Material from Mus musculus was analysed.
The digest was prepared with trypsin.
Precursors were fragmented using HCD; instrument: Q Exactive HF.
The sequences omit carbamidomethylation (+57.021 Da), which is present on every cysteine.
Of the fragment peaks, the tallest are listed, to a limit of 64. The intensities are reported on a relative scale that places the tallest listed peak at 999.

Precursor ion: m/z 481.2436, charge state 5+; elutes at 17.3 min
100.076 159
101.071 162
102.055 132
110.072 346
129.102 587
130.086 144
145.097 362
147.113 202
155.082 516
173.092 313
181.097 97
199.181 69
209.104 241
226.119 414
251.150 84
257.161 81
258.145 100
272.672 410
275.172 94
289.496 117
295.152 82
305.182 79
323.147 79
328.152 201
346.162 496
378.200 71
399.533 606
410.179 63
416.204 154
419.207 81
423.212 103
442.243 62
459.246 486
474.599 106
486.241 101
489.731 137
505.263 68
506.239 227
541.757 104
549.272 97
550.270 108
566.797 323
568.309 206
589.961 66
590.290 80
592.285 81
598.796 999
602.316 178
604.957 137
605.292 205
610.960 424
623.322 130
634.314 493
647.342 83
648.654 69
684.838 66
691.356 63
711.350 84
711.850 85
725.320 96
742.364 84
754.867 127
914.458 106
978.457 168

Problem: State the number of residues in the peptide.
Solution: It contains 22 residues.

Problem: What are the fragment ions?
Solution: 101.071 is immonium Q, 102.055 is immonium E, 110.072 is immonium H, 129.102 is y1-H2O, 130.086 is y1-NH3, 147.113 is y1, 209.104 is b2, 257.161 is y2-H2O, 258.145 is y2-NH3, 275.172 is y2, 323.147 is int. GAGH, 328.152 is b3-H2O, 346.162 is b3, 459.246 is b4, 489.731 is y8^2, 505.263 is y4, 549.272 is y14^3, 590.290 is b12-H2O^2, 610.960 is y17^3, 648.654 is y18^3, 711.350 is y12^2, 711.850 is y12^2 iso1, 754.867 is y13^2, 914.458 is y8-CH4SO, 978.457 is y8

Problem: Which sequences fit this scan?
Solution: AHHLIGAGHSSEVKPM(ox)TQTEQK
Confidence: 99%
Lower-ranked matches: none found

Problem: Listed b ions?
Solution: b2, b3 and b4.

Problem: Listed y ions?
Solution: y1, y2, y4, y8, y12, y13, y14, y17 and y18.

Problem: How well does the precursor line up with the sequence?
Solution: Since the calculated m/z is 481.2434, the error works out to +0.3 ppm.

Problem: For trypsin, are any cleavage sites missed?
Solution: None.